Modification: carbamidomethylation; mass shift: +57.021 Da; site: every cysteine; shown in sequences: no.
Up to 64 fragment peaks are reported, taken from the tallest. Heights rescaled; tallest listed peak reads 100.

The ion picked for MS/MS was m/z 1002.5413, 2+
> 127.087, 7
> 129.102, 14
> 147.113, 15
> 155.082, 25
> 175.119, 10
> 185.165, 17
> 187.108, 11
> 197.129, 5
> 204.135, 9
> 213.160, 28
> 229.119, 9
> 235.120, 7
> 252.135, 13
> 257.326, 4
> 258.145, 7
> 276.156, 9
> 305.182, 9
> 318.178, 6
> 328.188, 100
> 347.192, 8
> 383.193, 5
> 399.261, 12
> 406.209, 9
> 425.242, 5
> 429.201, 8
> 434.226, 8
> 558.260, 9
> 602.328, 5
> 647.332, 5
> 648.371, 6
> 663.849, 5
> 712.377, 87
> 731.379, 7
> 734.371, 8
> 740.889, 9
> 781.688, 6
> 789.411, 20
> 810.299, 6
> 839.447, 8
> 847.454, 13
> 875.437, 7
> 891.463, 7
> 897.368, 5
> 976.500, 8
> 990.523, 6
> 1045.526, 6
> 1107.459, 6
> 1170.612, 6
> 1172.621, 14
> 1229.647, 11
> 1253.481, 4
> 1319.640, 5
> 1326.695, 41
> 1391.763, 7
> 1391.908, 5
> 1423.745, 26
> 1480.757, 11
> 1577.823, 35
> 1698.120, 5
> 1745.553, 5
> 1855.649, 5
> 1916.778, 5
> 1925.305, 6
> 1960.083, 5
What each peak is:
127.087: internal PG-CO
129.102: y1-H2O
147.113: y1
155.082: internal PG
185.165: a2
187.108: internal VS
197.129: internal VP
213.160: b2
229.119: internal LD
252.135: internal PGP
258.145: y2-H2O
276.156: y2
328.188: b3
347.192: y3
383.193: internal GPVE
406.209: internal PGPPG
425.242: internal LDVP
434.226: y4
647.332: y6
663.849: y13++
712.377: y14++
734.371: y7
740.889: y15++
789.411: y16++
847.454: y8
976.500: y9
1172.621: y11
1229.647: y12
1326.695: y13
1423.745: y14
1480.757: y15
1577.823: y16
Assignment: VLDVPGPPGPVEISNVSAEK (prob. 0.99)
Modified residues: none
Molecular formula: C89H146N22O30
Monoisotopic mass: 2003.0575 Da
Precursor mass error: +5.2 ppm
Source protein: Titin (TTN, Q8WZ42)

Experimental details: The material is from Homo sapiens. Recorded for this sample: clinical group: histologically normal; time: adult; material: heart; extract: basic reversed-phase peptide fractionation; method: basic reversed-phase fractionation, LTQ Orbitrap Elite; fraction: 23. Fragmentation used: HCD.